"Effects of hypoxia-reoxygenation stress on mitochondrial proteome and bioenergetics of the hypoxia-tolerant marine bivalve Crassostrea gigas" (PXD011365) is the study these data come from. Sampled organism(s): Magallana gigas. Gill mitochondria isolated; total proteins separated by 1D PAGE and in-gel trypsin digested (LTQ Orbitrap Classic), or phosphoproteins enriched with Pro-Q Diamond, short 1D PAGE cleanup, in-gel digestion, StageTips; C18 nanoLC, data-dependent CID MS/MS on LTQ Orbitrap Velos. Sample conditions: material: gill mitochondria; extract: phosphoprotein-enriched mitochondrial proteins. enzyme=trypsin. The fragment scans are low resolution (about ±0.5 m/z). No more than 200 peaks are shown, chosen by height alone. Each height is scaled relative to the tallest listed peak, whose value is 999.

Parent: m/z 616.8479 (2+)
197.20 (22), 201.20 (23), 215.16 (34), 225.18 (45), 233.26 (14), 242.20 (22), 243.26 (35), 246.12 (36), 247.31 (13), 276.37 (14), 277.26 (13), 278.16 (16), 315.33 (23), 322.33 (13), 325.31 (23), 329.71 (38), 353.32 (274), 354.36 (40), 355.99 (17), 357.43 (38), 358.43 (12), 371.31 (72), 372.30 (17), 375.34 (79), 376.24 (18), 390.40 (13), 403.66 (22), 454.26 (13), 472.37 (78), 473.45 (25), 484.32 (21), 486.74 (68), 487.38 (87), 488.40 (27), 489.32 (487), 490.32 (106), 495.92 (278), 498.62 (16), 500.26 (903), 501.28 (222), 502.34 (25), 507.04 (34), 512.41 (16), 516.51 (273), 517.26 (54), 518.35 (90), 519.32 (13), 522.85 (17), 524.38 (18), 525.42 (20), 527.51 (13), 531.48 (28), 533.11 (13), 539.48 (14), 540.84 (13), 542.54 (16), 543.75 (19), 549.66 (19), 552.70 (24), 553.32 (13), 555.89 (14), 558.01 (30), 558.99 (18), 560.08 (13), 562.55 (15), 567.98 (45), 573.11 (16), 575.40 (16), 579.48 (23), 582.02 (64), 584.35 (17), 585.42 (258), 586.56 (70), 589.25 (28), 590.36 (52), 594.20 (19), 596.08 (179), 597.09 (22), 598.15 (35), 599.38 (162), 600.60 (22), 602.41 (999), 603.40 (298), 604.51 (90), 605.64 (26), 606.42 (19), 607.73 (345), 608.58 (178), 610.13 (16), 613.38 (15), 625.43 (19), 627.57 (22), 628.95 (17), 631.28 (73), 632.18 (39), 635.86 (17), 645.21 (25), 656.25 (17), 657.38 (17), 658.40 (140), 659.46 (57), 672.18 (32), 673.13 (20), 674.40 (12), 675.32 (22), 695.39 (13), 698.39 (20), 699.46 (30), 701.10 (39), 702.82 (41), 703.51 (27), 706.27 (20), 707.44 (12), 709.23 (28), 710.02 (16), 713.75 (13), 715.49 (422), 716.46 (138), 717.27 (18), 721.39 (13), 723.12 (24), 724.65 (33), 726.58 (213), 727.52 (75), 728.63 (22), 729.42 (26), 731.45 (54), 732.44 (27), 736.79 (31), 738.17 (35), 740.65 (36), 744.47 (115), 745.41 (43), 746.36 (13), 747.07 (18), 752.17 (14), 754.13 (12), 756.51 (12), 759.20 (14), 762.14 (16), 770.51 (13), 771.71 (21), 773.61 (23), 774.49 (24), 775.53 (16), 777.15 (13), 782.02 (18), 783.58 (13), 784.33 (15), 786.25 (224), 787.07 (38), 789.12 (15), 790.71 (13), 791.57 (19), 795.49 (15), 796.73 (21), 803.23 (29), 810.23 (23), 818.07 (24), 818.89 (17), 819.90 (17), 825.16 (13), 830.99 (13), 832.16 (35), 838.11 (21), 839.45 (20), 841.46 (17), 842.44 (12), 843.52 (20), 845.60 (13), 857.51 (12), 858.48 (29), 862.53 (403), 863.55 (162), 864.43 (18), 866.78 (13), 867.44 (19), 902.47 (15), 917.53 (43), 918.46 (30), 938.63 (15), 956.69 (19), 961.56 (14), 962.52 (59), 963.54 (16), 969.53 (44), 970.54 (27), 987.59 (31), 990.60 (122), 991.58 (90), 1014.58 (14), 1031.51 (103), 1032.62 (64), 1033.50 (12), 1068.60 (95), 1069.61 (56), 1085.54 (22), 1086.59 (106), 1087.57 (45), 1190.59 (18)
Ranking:
1. EIQFILNEVK (prob. 0.99)
Mass error: +0.0 ppm
Matched intensity: 53%
Bond coverage: 8 of 9
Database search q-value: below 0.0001
Order not fixed by the main ion series: E1-I2
Fragment matches:
ion	m/z
a2	215.16
b2-H2O	225.18
b2	243.26
y2	246.12
b3-H2O	353.32
b3-H2O isotope	354.36
b3	371.31
b3 isotope	372.30
y3	375.34
y3 isotope	376.24
y4	489.32
y8++	495.92
b4-H2O	500.26
b4	518.35
b4 isotope	519.32
y5-NH3	585.42
y5-NH3 isotope	586.56
y5	602.41
y5 isotope	603.40
precursor-H2O++	607.73
y6	715.49
y6 isotope	716.46
b6	744.47
b6 isotope	745.41
b7	858.48
y7	862.53
y7 isotope	863.55
b8-H2O	969.53
b8	987.59
y8	990.60
y8 isotope	991.58
b9-H2O	1068.60
b9	1086.59
b9 isotope	1087.57